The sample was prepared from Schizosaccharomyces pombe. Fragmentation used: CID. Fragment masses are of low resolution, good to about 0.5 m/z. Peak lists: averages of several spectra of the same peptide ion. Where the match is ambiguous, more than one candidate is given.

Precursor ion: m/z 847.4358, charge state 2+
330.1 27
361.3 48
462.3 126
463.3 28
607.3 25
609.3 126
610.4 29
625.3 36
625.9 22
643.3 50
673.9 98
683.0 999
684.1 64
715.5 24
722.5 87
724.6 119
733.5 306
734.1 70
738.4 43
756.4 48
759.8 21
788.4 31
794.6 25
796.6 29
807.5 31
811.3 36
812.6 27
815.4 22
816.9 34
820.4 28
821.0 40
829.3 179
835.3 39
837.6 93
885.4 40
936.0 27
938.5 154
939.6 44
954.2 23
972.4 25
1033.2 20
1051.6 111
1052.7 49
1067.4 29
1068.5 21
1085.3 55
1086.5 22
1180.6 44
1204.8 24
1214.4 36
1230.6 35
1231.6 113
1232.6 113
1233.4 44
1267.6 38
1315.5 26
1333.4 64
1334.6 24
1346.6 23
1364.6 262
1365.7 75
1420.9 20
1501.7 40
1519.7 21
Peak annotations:
330.1  b3
361.3  y3
462.3  y4
463.3  y4 iso1
609.3  y5
610.4  y5 iso1
625.3  b6-H2O
643.3  b6
673.9  y12-H2O(2+)
683.0  y12(2+)
722.5  y6
724.6  y13-H2O(2+)
733.5  y13(2+)
738.4  b7-H2O
756.4  b7
820.4  y7-NH3
837.6  y7
938.5  y8
939.6  y8 iso1
972.4  b9
1051.6  y9
1052.7  y9 iso1
1180.6  y10
1232.6  b11
1233.4  b11 iso1
1267.6  y11
1364.6  y12
1365.7  y12 iso1
1501.7  b14-H2O
1519.7  b14
Possible peptides:
1) DLTPSELTDLFTSVR [high]
Molecular formula: C74H120N18O27 | Calculated monoisotopic mass: 1692.8570 Da | Explained intensity: 71% | Residues the ladder does not order: D1-L2, S13-V14